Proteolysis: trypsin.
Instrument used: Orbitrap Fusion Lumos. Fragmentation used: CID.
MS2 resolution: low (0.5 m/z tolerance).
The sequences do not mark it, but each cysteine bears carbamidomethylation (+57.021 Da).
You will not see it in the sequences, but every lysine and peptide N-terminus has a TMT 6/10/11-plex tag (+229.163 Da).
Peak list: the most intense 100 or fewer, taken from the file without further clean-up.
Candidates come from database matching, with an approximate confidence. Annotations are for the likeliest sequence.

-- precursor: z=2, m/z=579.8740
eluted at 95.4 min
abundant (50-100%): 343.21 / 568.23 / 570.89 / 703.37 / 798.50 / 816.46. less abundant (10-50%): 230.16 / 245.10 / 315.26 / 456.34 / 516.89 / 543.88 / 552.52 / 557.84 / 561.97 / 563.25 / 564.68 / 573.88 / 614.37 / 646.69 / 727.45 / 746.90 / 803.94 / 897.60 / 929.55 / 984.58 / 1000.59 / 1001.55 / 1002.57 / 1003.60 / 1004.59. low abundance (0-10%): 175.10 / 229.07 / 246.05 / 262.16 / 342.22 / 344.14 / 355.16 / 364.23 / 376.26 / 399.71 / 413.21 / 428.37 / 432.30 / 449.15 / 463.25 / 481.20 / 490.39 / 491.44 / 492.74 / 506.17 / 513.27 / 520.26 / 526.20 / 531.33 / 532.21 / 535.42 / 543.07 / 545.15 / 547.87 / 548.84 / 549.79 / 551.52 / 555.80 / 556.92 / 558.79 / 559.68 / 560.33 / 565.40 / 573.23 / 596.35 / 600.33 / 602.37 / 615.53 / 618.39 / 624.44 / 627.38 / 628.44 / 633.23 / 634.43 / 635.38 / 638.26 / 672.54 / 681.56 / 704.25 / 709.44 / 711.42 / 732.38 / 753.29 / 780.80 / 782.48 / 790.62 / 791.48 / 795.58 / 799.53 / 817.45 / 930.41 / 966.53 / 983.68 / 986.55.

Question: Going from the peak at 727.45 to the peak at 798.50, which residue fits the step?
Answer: Peak-to-peak difference 71.05; matches alanine (A), residue mass 71.04.

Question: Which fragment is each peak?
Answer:
570.89 → p-H2O^2
816.46 → y8
798.50 → b6
703.37 → y7
343.21 → b1
897.60 → b7
456.34 → b2
727.45 → b5
984.58 → b8
315.26 → a1
614.37 → b4
245.10 → y2-NH3
513.27 → b3
432.30 → y4
175.10 → y1
428.37 → a2
817.45 → y8+i
628.44 → y6-H2O
596.35 → b4-H2O
615.53 → b4+i
709.44 → b5-H2O
966.53 → b8-H2O
262.16 → y2
799.53 → b6+i
704.25 → y7+i

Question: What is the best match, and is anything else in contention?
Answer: LLGTLAVSR (near certain)

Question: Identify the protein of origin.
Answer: Protein phosphatase 1M (PPM1M, Q96MI6), residues 329 to 337.